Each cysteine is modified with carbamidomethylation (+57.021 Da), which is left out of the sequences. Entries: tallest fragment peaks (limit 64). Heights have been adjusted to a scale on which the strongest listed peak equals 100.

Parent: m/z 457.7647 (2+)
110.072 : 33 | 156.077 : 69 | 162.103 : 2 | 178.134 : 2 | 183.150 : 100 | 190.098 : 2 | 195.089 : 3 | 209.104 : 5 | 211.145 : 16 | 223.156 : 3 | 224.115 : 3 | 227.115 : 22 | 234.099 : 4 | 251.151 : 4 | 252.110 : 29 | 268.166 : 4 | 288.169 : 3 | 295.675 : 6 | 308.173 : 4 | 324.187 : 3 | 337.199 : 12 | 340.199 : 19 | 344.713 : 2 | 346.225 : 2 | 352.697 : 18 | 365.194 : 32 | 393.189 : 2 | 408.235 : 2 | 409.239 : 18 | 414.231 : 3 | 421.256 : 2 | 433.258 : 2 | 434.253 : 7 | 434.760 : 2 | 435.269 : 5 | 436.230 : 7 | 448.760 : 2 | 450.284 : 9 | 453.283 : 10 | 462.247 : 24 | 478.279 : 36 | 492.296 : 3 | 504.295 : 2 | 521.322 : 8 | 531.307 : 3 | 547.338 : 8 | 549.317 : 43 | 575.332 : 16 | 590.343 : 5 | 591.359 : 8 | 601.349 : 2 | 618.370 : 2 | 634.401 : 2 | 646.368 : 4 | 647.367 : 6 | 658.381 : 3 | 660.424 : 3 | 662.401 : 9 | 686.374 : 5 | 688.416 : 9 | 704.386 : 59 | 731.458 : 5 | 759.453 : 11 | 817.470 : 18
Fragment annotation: imm. H at 110.072, y1 at 156.077, a2 at 183.150, internal GH at 195.089, y2-18 at 209.104, b2 at 211.145, internal HI-28 at 223.156, y2 at 227.115, internal HI at 251.151, internal GGH at 252.110, b3 at 268.166, b6^2 at 288.169, y5^2 at 295.675, internal GHI at 308.173, y6^2 at 324.187, y3 at 340.199, b7^2 at 344.713, y7^2 at 352.697, internal IGGH at 365.194, y8^2 at 409.239, internal GHIL at 421.256, a5 at 434.253, p-18^2 at 448.760, y4 at 453.283, b5 at 462.247, a6 at 547.338, b6 at 575.332, y5 at 590.343, y6 at 647.367, a7 at 660.424, b7 at 688.416, y7 at 704.386, a8 at 731.458, b8 at 759.453, y8 at 817.470
Call: PIGGHILAH
Chance of being right: 0.99
Alternative assignments: none found
Modified residues: none | Intensity explained: 76% | Order taken from the database: none

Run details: The analysed material came from Homo sapiens. The spectra were recorded with HCD fragmentation.